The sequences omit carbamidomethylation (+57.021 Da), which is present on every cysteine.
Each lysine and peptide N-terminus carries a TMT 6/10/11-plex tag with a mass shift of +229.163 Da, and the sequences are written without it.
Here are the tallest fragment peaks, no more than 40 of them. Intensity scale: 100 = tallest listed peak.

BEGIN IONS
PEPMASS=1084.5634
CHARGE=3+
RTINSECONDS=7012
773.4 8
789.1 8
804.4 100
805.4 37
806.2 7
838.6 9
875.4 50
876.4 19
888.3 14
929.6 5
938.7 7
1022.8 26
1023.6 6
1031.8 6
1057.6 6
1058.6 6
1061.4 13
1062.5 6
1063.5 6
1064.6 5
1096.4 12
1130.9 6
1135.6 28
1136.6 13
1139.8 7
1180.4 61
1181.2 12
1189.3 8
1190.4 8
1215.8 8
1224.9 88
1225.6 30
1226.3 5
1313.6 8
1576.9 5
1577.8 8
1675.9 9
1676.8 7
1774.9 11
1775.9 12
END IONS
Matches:
1) GFPEISFQPSSAVVVTWESVAPYQGPSR (confidence 90%)
Calculated mass: 3250.6502 Da
Mass error: +5.6 ppm
Matched intensity: 76%
Protein match: Nidogen-1 (NID1, P14543)
Protein positions: 141-168
Organism: Homo sapiens
Stretches of unproven order: G1-I5, S6-Q8, P9-T16, P22-R28
Fragment matches: 773.4 (b5) | 804.4 (y7) | 805.4 (y7 M+1) | 838.6 (y15(2+) or b14(2+)) | 875.4 (y8) | 876.4 (y8 M+1) | 888.3 (y16(2+) or b15(2+)) | 929.6 (b16-H2O(2+)) | 938.7 (b16(2+)) | 1031.8 (b17(2+)) | 1061.4 (y10) | 1062.5 (y10 M+1) | 1096.4 (b18(2+)) | 1135.6 (b8) | 1136.6 (b8 M+1) | 1139.8 (b19(2+)) | 1180.4 (b20-H2O(2+)) | 1189.3 (b20(2+)) | 1190.4 (y11) | 1215.8 (b21-H2O(2+)) | 1224.9 (b21(2+)) | 1675.9 (y15 or b14) | 1774.9 (y16 or b15)

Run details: Organism of origin: Homo sapiens. Experimental condition: material: formalin-fixed paraffin-embedded tumour tissue; clinical group: soft tissue sarcoma; mixed: 10 sarcoma patient samples plus pooled reference; fraction: high-pH fraction 05. The protease here was trypsin. Note that the data were acquired on Orbitrap Fusion Lumos with CID fragmentation. Fragments were measured at unit resolution, so match them within 0.5 m/z.